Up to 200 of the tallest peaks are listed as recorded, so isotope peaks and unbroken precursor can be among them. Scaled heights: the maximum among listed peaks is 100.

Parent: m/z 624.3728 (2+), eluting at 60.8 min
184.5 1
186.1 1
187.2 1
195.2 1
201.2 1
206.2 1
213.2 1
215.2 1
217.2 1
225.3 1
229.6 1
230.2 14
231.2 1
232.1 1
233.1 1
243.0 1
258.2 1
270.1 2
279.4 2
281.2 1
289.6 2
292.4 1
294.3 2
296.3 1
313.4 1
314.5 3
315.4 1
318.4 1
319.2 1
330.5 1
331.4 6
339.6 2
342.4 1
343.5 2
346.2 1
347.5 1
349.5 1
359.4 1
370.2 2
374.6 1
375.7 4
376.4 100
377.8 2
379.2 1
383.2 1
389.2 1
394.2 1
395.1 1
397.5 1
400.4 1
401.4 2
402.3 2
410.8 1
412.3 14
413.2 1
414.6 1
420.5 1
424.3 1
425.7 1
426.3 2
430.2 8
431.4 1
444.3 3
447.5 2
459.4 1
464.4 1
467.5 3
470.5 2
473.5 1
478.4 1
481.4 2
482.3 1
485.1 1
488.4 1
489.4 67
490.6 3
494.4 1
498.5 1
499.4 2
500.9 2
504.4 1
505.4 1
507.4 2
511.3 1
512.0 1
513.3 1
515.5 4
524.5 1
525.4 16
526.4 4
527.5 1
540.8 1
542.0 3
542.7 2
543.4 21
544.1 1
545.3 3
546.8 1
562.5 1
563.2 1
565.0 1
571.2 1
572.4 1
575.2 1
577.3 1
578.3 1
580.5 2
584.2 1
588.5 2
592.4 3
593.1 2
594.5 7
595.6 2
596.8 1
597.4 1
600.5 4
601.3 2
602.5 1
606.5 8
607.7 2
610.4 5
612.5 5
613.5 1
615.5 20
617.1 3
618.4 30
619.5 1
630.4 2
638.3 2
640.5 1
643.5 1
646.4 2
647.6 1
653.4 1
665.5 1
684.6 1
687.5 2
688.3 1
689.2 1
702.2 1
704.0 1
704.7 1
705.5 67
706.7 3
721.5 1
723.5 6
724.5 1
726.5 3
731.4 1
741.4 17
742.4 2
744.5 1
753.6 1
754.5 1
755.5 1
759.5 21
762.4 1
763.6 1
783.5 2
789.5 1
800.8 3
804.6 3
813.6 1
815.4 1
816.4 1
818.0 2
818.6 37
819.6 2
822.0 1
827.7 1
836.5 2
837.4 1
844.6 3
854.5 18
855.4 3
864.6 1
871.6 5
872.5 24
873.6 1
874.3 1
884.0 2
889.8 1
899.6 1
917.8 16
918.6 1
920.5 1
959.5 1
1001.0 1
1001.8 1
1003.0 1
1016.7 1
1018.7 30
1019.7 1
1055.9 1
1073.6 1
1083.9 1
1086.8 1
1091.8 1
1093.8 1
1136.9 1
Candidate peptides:
* TQTVLSELK(+229.16) | 99%
Mods: a TMT 6/10/11-plex tag on K9
Molecular formula: C52[13C]4H99N12[15N]O18
Theoretical neutral mass: 1246.7336 Da
Backbone bonds with an ion: 7 of 8
Source protein: Sarcolemmal membrane-associated protein (Slmap, Q3URD3)
Species: Mus musculus
Order taken from the database: T1-Q2
Fragment ions: b2+ (230.2), y1+ (376.4), a4+ (402.3), b4-H2O+ (412.3), b4-H2O+ isotope (413.2), b4+ (430.2), b4+ isotope (431.4), y2+ (489.4), y2+ isotope (490.6), a5+ (515.5), b5-H2O+ (525.4), b5+ (543.4), y3-H2O+ (600.5), b6-H2O+ (612.5), b6-H2O+ isotope (613.5), precursor-H2O++ (615.5), y3+ (618.4), y3+ isotope (619.5), y4-H2O+ (687.5), y4-H2O+ isotope (688.3), y4+ (705.5), y4+ isotope (706.7), b7-H2O+ (741.4), b7+ (759.5), y5+ (818.6), y5+ isotope (819.6), a8+ (844.6), b8-H2O+ (854.5), b8+ (872.5), b8+ isotope (873.6), y6+ (917.8), y6+ isotope (918.6), y7+ (1018.7), y7+ isotope (1019.7)

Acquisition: The specimen is from Mus musculus. Cross-sectional aging study of hearts from genetically diverse Diversity Outbred mice at 6, 12 and 18 months of age, combining transcriptome and TMT proteome data to find age-related changes and genetic loci modulating them. Ten mice of mixed age and sex were labelled per TMT 10-plex batch, and each batch was fractionated. Digestion: trypsin. MS instrument: Orbitrap Fusion | fragmentation: CID. Fragment tolerance: 0.5 m/z.